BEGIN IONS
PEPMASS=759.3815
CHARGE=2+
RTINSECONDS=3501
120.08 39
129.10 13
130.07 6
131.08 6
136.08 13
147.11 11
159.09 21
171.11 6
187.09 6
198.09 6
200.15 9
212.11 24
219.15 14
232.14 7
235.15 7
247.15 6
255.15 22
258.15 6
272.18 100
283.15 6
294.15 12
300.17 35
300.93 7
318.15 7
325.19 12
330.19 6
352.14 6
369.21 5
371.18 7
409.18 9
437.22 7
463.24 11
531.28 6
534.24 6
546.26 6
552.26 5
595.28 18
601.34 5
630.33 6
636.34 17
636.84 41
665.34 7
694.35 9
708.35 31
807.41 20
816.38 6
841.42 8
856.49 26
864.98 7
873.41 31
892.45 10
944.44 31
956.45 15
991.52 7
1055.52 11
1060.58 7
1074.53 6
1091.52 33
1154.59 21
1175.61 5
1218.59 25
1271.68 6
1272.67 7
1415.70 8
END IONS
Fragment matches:
120.08: imm. F
129.10: y1-H2O
136.08: imm. Y
147.11: y1
159.09: imm. W
272.18: a2
294.15: y2
300.17: b2
409.18: y3
463.24: b3
531.28: y5-CH4SO
595.28: y5
694.35: y6
841.42: y7
892.45: y8-CH4SO
956.45: y8
991.52: y9-CH4SO
1055.52: y9
1154.59: y10-CH4SO
1218.59: y10
Interpretation: WIYVDFVSVDM[+15.9949]K, confident, 99%
Taxon: Carnobacterium maltaromaticum
Neutral mass: 1516.748 Da
Order not shown by the fragments: W1-I2, S8-V9
Apparently also in the isolation window: LSFM[+15.9949]GLPTPNIFAGGENFHGR, charge 3, m/z 760.05; its peaks: y2 232.14, b5 552.26, b6 665.34, y7 816.38, y8 873.41, y9 944.44, y10 1091.52, y13 1415.70

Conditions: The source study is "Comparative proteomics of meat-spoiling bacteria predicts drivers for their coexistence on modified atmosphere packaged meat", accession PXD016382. Sample conditions: material: bacterial cells; medium: meat simulation medium; time: exponential growth phase. Digest: trypsin. Data were collected with HCD fragmentation on Q Exactive HF-X.